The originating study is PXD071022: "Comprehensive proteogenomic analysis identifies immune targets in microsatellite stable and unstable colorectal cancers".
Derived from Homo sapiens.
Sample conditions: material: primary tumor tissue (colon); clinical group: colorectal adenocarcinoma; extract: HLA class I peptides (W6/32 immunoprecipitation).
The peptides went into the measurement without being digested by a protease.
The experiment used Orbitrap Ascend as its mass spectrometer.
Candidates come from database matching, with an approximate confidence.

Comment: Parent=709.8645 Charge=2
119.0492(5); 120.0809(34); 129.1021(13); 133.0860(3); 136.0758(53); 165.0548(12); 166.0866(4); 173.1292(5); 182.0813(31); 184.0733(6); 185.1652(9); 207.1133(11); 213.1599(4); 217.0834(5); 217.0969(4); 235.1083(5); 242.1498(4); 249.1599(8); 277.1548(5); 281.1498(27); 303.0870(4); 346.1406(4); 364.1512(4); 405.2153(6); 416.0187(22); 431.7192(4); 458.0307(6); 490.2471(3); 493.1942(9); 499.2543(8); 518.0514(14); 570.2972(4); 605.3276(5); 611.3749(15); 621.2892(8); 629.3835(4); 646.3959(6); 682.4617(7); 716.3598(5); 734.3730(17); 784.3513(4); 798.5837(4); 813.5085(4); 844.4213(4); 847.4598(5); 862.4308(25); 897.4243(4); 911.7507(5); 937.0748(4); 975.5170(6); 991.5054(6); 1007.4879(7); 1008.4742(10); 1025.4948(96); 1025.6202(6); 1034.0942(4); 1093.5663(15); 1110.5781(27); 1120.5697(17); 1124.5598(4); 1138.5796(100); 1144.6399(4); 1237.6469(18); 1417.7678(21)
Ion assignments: 1138.5796 -> b9, 1025.4948 -> b8, 136.0758 -> Imm-Y, 120.0809 -> Imm-F, 182.0813 -> y1, 1110.5781 -> a9, 281.1498 -> y2, 862.4308 -> b7, 1237.6469 -> b10, 1120.5697 -> b9-H2O, 734.3730 -> b6, 207.1133 -> a2, 1008.4742 -> b8-NH3, 493.1942 -> b4, 185.1652 -> internal-LV-CO, 621.2892 -> b5, 249.1599 -> internal-YL-CO, 1007.4879 -> b8-H2O, 405.2153 -> internal-IQY, 716.3598 -> b6-H2O, 277.1548 -> internal-YL, 235.1083 -> b2, 217.0834 -> internal-SE, 431.7192 -> b7 2+, 364.1512 -> b3, 844.4213 -> b7-H2O, 217.0969 -> b2-H2O, 242.1498 -> internal-IQ, 213.1599 -> internal-LV, 346.1406 -> b3-H2O
Peptide candidates:
#1 FSEEKIQYLVY	confident
PTMs: none; Theoretical neutral mass: 1417.7129 Da; Explained intensity: 70%; Bond coverage: 9 of 10; Measured neutral mass: 1417.714 Da; Order taken from the database: F1-S2